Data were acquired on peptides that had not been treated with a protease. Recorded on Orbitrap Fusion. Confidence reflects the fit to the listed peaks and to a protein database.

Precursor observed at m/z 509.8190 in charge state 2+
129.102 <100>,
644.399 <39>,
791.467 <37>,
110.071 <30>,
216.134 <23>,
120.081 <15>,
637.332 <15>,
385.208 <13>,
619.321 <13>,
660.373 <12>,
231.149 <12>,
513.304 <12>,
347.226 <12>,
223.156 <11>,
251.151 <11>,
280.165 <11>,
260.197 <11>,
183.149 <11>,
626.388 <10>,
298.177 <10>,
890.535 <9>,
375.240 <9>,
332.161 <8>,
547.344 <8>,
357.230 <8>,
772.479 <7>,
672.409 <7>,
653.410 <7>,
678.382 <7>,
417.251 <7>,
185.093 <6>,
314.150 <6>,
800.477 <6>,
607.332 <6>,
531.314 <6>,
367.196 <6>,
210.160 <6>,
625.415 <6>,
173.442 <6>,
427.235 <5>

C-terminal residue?
Leucine or isoleucine [L/I].

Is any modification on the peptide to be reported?
Nope.

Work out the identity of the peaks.
y2 260.20, y3 347.23, y5 547.34, y6 644.40, y7 791.47, y8 890.54, b3 375.24, b5^2 280.17, b6 672.41, y6-18 626.39, b2-18 210.16, b3-18 357.23, int(PSI) 298.18, int(FPS-18) 314.15, int(FPS) 332.16, int(PSIS) 385.21, int(PSISK) 513.30, immonium F 120.08

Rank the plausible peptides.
{"KVFPSISKL": 0.99}

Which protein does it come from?
Zinc finger protein 770 (ZNF770, Q6IQ21), residues 482 to 490.